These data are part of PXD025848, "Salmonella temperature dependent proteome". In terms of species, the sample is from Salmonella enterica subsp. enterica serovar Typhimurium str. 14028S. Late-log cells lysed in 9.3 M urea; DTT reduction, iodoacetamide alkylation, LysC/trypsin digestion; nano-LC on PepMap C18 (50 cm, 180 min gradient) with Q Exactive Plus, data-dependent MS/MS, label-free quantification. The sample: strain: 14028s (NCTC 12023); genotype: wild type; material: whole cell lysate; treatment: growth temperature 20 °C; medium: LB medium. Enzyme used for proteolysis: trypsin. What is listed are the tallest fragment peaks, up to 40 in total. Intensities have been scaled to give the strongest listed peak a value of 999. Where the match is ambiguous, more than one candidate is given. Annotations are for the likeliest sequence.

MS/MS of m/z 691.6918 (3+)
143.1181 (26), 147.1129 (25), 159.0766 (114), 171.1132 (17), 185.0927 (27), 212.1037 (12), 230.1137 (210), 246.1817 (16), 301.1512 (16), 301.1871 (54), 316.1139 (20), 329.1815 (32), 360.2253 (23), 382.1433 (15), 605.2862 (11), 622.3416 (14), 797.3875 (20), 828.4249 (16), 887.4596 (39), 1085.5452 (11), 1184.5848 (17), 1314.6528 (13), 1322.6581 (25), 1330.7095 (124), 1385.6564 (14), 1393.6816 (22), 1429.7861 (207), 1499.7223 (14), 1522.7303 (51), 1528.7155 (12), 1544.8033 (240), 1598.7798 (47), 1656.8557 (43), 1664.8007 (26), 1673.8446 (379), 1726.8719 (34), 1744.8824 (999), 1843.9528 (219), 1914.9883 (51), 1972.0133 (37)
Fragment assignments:
143.1181: internal AV-CO
147.1129: y(1)
159.0766: b(2)
171.1132: internal AV
212.1037: b(3)-H2O
230.1137: b(3)
246.1817: y(2)
301.1871: a(4)
316.1139: internal AED
329.1815: b(4)
360.2253: y(3)
622.3416: y(11)++
828.4249: y(15)-H2O++
1330.7095: y(12)
1429.7861: y(13)
1544.8033: y(14)
1673.8446: y(15)
1726.8719: y(16)-H2O
1744.8824: y(16)
1843.9528: y(17)
1914.9883: y(18)
1972.0133: y(19)
Putative IDs:
1. TGAVAEDVSAQARQSLENVK	0.99
Error: +1.8 ppm
Share of listed intensity explained: 87%
Bonds covered: 12 of 19
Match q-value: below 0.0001